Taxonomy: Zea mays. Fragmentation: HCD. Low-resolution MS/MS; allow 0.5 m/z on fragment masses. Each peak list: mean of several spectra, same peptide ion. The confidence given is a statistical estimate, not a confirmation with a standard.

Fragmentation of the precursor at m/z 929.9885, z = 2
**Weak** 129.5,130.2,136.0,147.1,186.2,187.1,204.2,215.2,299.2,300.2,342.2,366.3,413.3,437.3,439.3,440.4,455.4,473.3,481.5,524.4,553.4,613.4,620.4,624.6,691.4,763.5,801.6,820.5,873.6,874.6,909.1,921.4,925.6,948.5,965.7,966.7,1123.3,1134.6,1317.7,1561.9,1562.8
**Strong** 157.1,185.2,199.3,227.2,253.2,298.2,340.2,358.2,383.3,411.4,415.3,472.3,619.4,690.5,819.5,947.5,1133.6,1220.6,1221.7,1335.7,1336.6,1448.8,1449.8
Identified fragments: 147.1 (y(1)), 204.2 (y(2)), 358.2 (y(4)), 415.3 (y(5)), 472.3 (y(6)), 619.4 (y(7)), 690.5 (y(8)), 819.5 (y(9)), 947.5 (y(10)), 1133.6 (y(11)), 1220.6 (y(12)), 1335.7 (y(13)), 1448.8 (y(14)), 1561.9 (y(15)), 185.2 (b(2)), 298.2 (b(3)), 411.4 (b(4)), 524.4 (b(5)), 130.2 (y(1)-NH3), 340.2 (y(4)-H2O), 455.4 (y(6)-NH3), 801.6 (y(9)-H2O), 1317.7 (y(13)-H2O), 157.1 (a(2)), 383.3 (a(4)), 473.3 (y(6) M+1), 620.4 (y(7) M+1), 691.4 (y(8) M+1), 820.5 (y(9) M+1), 948.5 (y(10) M+1), 1134.6 (y(11) M+1), 1221.7 (y(12) M+1), 1336.6 (y(13) M+1), 1449.8 (y(14) M+1), 1562.8 (y(15) M+1)
Best hit: ALLLLDSWQEAFGGPGGK [confident]
Mods: none
Calculated mass: 1857.9625 Da
Share of listed intensity explained: 76%
Backbone bonds with an ion: 15 of 17
Order taken from the database: A1-L2, P15-G16